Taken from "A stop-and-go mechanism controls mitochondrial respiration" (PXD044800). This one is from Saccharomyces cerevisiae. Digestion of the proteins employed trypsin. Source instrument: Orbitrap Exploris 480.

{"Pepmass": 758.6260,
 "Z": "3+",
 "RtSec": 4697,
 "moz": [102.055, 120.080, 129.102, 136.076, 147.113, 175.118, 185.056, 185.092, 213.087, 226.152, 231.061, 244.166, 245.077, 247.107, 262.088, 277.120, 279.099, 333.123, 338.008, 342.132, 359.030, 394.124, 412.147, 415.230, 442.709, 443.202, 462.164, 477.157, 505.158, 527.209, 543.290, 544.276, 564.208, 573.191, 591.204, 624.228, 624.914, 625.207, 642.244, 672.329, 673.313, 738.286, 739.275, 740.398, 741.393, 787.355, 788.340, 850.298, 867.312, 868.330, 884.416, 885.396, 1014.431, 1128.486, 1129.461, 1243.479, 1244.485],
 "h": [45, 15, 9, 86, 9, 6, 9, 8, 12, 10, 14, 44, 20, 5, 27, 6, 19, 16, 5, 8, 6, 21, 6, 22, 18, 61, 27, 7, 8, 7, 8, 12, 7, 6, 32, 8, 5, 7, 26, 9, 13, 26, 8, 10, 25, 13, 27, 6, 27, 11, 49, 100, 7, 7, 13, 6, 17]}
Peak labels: 147.11 (y1), 244.17 (y2), 415.23 (y4), 544.28 (y5), 673.31 (y6), 788.34 (y7), 885.40 (y8), 443.20 (y8^2+), 1014.43 (y9), 1129.46 (y10), 1244.49 (y11), 262.09 (b2), 333.12 (b3), 462.16 (b4), 591.20 (b5), 738.29 (b6), 867.31 (b7), 129.10 (y1-18), 527.21 (b5-64), 573.19 (b5-18), 850.30 (b7-17), 185.09 (int(PD-28)), 213.09 (int(PD)), 231.06 (int(DD)), 245.08 (int(DE)), 277.12 (int(EF)), 279.10 (int(YD)), 342.13 (int(DEP)), 394.12 (int(YDD)), 102.06 (immonium E), 120.08 (immonium F), 136.08 (immonium Y)
Match: NM[Oxidation]AEEFEYDDEPDEQ[Deamidated]GNPK
How sure: 90%
Theoretical neutral mass: 2272.8590 Da
Precursor mass error: -1.3 ppm
Intensity explained: 73%
Cleavages seen: 16 of 18
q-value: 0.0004
Protein's organism: Saccharomyces cerevisiae
Observed mass: 2272.856 Da